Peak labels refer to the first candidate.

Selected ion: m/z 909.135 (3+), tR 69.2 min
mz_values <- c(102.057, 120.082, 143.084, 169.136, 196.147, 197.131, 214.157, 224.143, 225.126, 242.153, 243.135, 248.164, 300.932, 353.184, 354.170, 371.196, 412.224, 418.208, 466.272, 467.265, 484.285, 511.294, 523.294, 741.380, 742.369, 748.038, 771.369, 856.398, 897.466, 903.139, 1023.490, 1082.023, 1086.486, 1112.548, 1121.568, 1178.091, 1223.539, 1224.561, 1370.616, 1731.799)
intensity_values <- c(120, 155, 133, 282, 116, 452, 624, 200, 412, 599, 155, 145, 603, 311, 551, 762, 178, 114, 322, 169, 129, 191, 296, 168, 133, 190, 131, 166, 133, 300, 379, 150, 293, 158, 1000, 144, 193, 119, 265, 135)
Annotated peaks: y19++ 1121.568; b3 371.196; a2 214.157; b2 242.153; b3-NH3 354.170; internal PV 197.131; b2-NH3 225.126; y17++ 1023.490; b4-H2O 466.272; b3-H2O 353.184; precursor-H2O+++ 903.139; y4 523.294; y9 1086.486; internal PV-CO 169.136; y11 1370.616; b2-H2O 224.143; y10 1223.539; internal PVSQV 511.294; internal PVSQ 412.224; y19-H2O++ 1112.548; immonium F 120.082; internal LE 243.135; y2 248.164; y20++ 1178.091; y14 1731.799; y12++ 742.369; b4 484.285; immonium E 102.057
First choice: QLELPVSQVFTIFHSEMTDFQTK
Confidence: probable, 90%
Chemical formula: C124H189N29O38S; Matched intensity: 80%; Bonds covered: 11 of 22; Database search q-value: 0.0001; Order not shown by the fragments: Q1-L2, P5-V6, S7-V9, F10-T11, S15-D19, F20-Q21, T22-K23

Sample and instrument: Experimental condition: material: bacterial cells; medium: meat simulation medium; time: exponential growth phase. Enzyme: trypsin. Acquisition: HCD on Q Exactive HF-X.